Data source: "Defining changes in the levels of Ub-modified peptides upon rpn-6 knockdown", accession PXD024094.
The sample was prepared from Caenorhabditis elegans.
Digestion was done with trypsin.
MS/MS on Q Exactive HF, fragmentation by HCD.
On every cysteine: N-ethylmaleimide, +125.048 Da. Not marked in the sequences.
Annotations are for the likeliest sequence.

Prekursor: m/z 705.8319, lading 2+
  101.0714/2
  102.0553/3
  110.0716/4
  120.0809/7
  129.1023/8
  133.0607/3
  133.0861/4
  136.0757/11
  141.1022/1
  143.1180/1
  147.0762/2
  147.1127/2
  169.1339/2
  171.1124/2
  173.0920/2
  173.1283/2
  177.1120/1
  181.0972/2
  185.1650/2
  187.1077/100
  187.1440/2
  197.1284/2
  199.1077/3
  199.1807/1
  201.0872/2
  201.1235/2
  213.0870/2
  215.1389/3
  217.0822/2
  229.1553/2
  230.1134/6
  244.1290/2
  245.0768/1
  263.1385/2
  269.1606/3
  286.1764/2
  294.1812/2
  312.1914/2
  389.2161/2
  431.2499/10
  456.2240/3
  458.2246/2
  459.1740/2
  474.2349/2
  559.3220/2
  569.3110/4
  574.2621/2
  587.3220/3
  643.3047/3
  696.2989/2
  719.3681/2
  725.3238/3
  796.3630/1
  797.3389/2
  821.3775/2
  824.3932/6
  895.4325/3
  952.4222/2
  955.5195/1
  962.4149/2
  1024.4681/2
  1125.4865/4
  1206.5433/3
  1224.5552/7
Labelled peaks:
187.1077 y2 +PA
286.1764 y3 +V
201.0872 b2 +EA
643.3047 b5 +EAK[+114.0429]
962.4149 b8 +GDF
1125.4865 b9 +Y
1224.5552 b10 +V
797.3389 b7-H2O
1206.5433 b10-H2O
102.0553 a1
173.0920 a2
169.1339 int. VP-CO
197.1284 int. VP
263.1385 int. YV
120.0809 imm(F)
136.0757 imm(Y)
Plausible peptides:
#1 EAEAK[+114.0429]GDFYVPA - about even, 50%
#2 none of these - about even, 50%